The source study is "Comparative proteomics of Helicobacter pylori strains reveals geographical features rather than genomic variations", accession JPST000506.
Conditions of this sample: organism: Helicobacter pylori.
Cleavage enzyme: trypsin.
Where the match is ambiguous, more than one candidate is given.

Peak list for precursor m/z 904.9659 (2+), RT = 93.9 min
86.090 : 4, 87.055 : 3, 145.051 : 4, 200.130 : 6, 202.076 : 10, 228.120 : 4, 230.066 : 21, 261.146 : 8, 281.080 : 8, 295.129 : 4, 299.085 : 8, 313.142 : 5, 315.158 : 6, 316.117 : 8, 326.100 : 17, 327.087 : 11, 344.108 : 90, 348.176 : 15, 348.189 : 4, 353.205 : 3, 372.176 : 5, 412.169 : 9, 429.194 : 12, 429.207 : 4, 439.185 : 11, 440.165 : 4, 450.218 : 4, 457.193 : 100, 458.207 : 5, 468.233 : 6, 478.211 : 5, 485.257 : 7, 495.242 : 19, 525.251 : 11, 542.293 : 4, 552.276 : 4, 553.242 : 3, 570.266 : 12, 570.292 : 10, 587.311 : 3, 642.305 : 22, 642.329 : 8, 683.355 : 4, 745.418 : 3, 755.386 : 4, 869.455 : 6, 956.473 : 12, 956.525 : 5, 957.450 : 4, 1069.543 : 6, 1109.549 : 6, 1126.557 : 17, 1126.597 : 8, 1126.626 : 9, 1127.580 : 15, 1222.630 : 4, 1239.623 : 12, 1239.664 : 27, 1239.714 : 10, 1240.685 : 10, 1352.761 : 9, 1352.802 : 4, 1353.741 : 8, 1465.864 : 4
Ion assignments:
* 261.146 = y2+
* 348.189 = y3+
* 495.242 = y4+
* 642.329 = y5+
* 755.386 = y6+
* 869.455 = y7+
* 956.473 = y8+
* 1069.543 = y9+
* 1126.597 = y10+
* 1239.664 = y11+
* 1352.761 = y12+
* 1465.864 = y13+
* 230.066 = b2+
* 344.108 = b3+
* 457.193 = b4+
* 570.292 = b5+
* 683.355 = b6+
* 478.211 = y4-NH3+
* 1109.549 = y10-NH3+
* 1222.630 = y11-NH3+
* 326.100 = b3-H2O+
* 327.087 = b3-NH3+
* 439.185 = b4-H2O+
* 440.165 = b4-NH3+
* 552.276 = b5-H2O+
* 553.242 = b5-NH3+
* 202.076 = a2+
* 316.117 = a3+
* 429.207 = a4+
* 542.293 = a5+
* 315.158 = int. LSN
* 87.055 = imm. N
* 1240.685 = y11+ 13C
* 1353.741 = y12+ 13C
Peptide: [Carbamidomethyl]-DGNLIIGLSNIFFSNK 0.55; else D[Carbamidomethyl]GNLIIGLSNIFFSNK 0.15; else other 0.30
Measured neutral mass: 1807.917 Da